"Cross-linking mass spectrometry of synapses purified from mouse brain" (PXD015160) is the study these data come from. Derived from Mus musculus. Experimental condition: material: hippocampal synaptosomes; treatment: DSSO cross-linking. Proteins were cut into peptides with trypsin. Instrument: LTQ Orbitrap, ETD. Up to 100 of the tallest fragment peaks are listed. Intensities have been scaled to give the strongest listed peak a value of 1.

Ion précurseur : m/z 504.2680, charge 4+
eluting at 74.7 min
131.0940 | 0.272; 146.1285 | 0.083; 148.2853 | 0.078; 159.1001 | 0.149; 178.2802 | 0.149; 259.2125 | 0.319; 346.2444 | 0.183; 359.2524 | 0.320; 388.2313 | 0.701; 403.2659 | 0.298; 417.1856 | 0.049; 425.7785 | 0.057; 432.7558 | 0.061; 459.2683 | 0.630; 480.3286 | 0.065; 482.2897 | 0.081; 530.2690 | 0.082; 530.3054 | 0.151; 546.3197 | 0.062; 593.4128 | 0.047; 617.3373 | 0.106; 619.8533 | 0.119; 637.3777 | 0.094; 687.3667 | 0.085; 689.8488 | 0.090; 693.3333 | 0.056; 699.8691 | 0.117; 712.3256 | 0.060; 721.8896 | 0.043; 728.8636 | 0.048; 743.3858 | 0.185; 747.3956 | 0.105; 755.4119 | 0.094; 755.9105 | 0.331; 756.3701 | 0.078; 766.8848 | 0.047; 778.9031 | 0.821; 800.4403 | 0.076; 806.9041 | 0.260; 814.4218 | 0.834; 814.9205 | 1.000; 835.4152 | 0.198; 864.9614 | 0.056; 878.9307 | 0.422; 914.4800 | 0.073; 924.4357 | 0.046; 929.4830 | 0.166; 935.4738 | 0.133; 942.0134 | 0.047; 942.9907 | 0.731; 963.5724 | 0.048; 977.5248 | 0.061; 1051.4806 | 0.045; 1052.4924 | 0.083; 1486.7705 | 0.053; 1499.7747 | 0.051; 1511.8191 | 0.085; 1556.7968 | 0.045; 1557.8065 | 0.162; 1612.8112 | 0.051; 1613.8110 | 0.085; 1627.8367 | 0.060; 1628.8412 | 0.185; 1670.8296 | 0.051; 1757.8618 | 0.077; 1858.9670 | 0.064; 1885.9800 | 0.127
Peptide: KLSGHPNIVQFC[Carbamidomethyl]SAASIGK, high, 99%
Modified residues: carbamidomethylation on C12
Chemical formula: C88H144N26O26S
Monoisotopic mass: 2013.0466 Da
Intensity explained: 73%
Bond coverage: 15 of 18
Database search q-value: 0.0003
Measured neutral mass: 2013.043 Da
Order not shown by the fragments: H5-P6, N7-I8, S16-I17
Peak annotations: 131.0940 -> z1, 146.1285 -> c1, 259.2125 -> c2, 346.2444 -> c3, 388.2313 -> z4, 403.2659 -> c4, 432.7558 -> c8^2, 459.2683 -> z5, 482.2897 -> c9^2, 530.3054 -> z6, 546.3197 -> c10^2, 617.3373 -> z7, 619.8533 -> c11^2, 637.3777 -> c6, 689.8488 -> z13^2, 699.8691 -> c12^2, 743.3858 -> c13^2, 778.9031 -> c14^2, 806.9041 -> z15^2, 814.4218 -> c15^2, 814.9205 -> c15^2 M+1, 835.4152 -> z16^2, 878.9307 -> z17^2, 914.4800 -> c17^2, 924.4357 -> z9, 935.4738 -> z18^2, 942.9907 -> c18^2, 963.5724 -> c9, 1052.4924 -> z10, 1556.7968 -> c14, 1612.8112 -> z15, 1613.8110 -> z15+H, 1627.8367 -> c15, 1670.8296 -> z16+H, 1757.8618 -> z17+H